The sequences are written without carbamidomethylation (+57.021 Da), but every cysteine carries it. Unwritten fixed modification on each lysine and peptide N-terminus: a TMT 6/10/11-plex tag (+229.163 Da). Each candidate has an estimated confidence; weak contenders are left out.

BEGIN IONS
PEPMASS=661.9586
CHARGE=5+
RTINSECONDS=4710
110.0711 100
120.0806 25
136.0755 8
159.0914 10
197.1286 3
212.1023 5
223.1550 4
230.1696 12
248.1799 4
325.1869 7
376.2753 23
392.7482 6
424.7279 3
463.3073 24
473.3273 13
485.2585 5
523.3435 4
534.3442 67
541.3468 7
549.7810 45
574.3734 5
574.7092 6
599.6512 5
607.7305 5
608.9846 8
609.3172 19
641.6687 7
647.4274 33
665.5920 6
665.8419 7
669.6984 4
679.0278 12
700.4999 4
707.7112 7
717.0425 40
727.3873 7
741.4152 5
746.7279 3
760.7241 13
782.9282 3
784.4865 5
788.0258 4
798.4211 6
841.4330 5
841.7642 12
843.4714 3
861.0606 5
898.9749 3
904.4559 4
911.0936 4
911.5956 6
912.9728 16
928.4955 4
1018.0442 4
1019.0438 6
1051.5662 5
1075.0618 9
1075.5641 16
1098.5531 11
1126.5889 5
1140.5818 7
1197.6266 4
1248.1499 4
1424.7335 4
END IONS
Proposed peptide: RYFTWDPTRFPQPLNMLEHLASK
How sure: very high, 99%
Modifications: only the fixed ones
Elemental formula: C148[13C]8H235N37[15N]2O38S
Mass error: -0.6 ppm
Bond coverage: 11 of 22
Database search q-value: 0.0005
Organism: Mus musculus
Ion assignments: 110.0711 is imm(H) | 120.0806 is imm(F) | 136.0755 is imm(Y) | 159.0914 is imm(W) | 223.1550 is y2-H2O^2 | 230.1696 is cleaved tag | 325.1869 is int PLN | 376.2753 is y1 | 392.7482 is y5^2 | 463.3073 is y2 | 534.3442 is y3 | 549.7810 is b6^2 | 608.9846 is b12^3 | 647.4274 is y4 | 679.0278 is b14^3 | 717.0425 is b15^3 | 727.3873 is int PTRFPQ | 741.4152 is y11^2 | 760.7241 is b16^3 | 784.4865 is y5 | 798.4211 is b17^3 | 841.4330 is b18^3 | 841.7642 is b18^3+i | 904.4559 is b12-NH3^2 | 912.9728 is b12^2 | 1018.0442 is b14^2 | 1075.0618 is b15^2 | 1075.5641 is b15^2+i | 1098.5531 is b6 | 1140.5818 is b16^2

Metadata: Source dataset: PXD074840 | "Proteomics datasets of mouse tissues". This sample is of Mus musculus origin. Recorded for this sample: strain: C57BL/6N; sex: male and female mixed in TMT set. Enzymatic digestion was performed using trypsin. Fragmentation by HCD; spectra measured on Orbitrap Exploris 240.